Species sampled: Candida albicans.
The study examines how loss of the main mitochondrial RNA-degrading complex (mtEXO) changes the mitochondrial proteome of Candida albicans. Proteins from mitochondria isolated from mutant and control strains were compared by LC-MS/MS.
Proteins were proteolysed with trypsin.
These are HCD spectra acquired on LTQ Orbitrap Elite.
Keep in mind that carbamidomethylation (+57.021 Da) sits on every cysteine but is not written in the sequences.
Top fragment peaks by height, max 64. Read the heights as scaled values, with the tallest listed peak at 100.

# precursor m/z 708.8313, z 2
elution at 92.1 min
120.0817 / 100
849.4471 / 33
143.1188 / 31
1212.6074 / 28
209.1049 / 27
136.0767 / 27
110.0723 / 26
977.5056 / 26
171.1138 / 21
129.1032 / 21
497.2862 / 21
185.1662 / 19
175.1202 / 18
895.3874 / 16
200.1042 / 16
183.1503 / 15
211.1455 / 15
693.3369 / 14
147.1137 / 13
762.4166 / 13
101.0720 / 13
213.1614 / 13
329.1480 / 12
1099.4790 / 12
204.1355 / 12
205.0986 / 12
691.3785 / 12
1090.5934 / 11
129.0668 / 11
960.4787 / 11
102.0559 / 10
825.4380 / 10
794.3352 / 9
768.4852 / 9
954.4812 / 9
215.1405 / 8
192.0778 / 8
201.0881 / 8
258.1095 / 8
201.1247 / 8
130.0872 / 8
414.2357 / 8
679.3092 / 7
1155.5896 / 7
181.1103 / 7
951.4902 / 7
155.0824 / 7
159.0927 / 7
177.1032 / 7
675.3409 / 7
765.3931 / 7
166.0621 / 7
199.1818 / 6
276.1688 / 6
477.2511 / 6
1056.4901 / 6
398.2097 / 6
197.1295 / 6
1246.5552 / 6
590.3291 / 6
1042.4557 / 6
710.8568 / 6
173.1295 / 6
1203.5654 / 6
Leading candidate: AVFGFTDSDCIGK (99%)
Mods: only the fixed ones
Calculated mass: 1415.6391 Da
Mass error: +6.3 ppm
Matched intensity: 31%
Bonds covered: 9 of 12
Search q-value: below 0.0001
Protein's organism: Candida albicans
Order not fixed by the main ion series: A1-V2, S8-D9, C10-I11
Fragment matches: 120.0817 (imm F); 129.1032 (y1-H2O); 130.0872 (y1-NH3); 143.1188 (a2); 147.1137 (y1); 171.1138 (b2); 204.1355 (y2); 477.2511 (y4); 679.3092 (y6); 794.3352 (y7); 895.3874 (y8); 1042.4557 (y9); 1099.4790 (y10); 1246.5552 (y11)